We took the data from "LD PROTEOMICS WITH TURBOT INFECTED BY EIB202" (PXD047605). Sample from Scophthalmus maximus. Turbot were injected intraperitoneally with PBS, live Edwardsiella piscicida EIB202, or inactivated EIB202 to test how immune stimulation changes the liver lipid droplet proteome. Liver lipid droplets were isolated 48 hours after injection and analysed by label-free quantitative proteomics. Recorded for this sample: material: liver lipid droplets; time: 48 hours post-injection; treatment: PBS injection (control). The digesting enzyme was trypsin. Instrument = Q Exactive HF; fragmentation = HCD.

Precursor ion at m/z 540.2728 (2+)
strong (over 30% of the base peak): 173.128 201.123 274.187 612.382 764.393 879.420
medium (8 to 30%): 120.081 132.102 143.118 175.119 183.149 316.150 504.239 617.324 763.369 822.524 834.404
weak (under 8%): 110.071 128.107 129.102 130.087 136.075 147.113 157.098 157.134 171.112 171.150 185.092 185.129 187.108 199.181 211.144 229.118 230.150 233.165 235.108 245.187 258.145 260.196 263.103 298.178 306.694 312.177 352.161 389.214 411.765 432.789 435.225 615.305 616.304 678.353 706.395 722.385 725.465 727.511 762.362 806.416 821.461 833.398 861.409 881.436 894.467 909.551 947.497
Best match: SLDFLDDVR [very high, 99%]
Mods: none; Molecular formula: C47H74N12O17; Theoretical neutral mass: 1078.5295 Da; Mass error: +1.4 ppm; Backbone bonds with an ion: 7 of 8
Explained peaks: 120.081 (imm. F); 173.128 (a2); 175.119 (y1); 201.123 (b2); 229.118 (LD internal); 235.108 (DF-CO internal); 263.103 (DF internal); 274.187 (y2); 316.150 (b3); 389.214 (y3); 504.239 (y4); 617.324 (y5); 764.393 (y6); 861.409 (y7-H2O); 879.420 (y7)